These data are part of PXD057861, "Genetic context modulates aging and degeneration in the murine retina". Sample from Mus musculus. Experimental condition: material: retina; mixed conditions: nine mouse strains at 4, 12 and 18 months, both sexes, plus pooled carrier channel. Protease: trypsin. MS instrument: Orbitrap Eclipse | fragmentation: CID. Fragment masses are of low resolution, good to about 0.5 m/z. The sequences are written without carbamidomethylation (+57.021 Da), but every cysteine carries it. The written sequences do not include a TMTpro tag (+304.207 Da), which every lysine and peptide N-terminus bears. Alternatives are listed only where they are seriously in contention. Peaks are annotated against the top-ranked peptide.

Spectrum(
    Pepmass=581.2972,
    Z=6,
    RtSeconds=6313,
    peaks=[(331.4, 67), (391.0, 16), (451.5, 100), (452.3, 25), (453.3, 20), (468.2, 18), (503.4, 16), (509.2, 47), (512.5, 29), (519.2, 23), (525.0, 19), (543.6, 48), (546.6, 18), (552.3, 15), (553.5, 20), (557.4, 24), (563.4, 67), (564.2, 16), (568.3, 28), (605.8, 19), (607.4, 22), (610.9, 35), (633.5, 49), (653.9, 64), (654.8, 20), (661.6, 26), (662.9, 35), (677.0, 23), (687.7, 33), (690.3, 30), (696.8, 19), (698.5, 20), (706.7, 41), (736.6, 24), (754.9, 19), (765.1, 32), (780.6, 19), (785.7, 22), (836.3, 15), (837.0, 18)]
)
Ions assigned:
y(3)++: 331.4
y(1): 451.5
y(13)+++: 610.9
b(3): 633.5
y(14)+++: 653.9
y(3): 661.6
y(10)++: 765.1
b(4): 780.6
Match: TLNFNEEGDAEEAMVDNWRPAQPLK (high)
Modifications: only the fixed ones | Calculated mass: 3481.7433 Da | Mass error: -1.1 ppm | Matched intensity: 33% | Backbone bonds with an ion: 7 of 24 | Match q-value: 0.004 | Protein: Carbonic anhydrase 2 (Ca2, P00920) | Precursor neutral mass: 3481.740 Da | Stretches of unproven order: T1-N3, N5-E11, A13-V15, D16-Q22, P23-L24